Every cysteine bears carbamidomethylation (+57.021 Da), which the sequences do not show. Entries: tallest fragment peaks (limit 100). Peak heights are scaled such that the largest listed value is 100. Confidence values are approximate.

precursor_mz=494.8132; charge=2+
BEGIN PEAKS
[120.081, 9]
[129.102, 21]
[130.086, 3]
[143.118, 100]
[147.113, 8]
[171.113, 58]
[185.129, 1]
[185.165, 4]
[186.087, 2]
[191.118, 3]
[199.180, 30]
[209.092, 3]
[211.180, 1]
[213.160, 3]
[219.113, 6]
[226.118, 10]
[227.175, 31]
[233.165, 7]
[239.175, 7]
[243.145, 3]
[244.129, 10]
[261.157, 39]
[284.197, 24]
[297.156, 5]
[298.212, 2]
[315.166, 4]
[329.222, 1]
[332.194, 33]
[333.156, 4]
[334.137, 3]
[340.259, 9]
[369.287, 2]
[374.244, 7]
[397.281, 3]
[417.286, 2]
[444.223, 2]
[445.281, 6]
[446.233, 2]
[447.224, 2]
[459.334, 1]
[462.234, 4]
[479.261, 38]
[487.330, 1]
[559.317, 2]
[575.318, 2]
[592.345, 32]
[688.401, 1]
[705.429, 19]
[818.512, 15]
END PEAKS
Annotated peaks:
ion	m/z
immonium F	120.081
y(1)-H2O	129.102
y(1)-NH3	130.086
a(2)	143.118
y(1)	147.113
b(2)	171.113
int(VL-CO)	185.165
int(AN)	186.087
int(FA-CO)	191.118
int(LL-CO)	199.180
int(VL)	213.160
int(FA)	219.113
int(LL)	227.175
y(2)-H2O	243.145
y(2)-NH3	244.129
y(2)	261.157
b(3)	284.197
y(3)-NH3	315.166
y(3)	332.194
int(FAN)	333.156
int(LLI)	340.259
a(4)	369.287
int(LIF)	374.244
b(4)	397.281
int(LIFA)	445.281
y(4)-NH3	462.234
y(4)	479.261
int(LLIF)	487.330
y(5)-NH3	575.318
y(5)	592.345
y(6)-NH3	688.401
y(6)	705.429
y(7)	818.512
Likeliest peptide: AVLLIFANK, 99%
Modified residues: none
Formula: C48H81N11O11
Monoisotopic mass: 987.6117 Da
Protein: ADP-ribosylation factor (LOC118269187, A0A2H1VH34)
Neutral mass: 987.612 Da
Termini: one end was not made by the enzyme
Order not shown by the fragments: A1-V2

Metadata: The study's record names Spodoptera frugiperda and Trichoplusia ni. Experimental condition: strain: Sf21; material: cells; extract: tryptic peptides, high pH reversed-phase prefractionated; method: MaxQuant Andromeda peak list, HCD FTMS. Proteolytic enzyme: trypsin. Note that fragments of known charge are reported as if singly charged.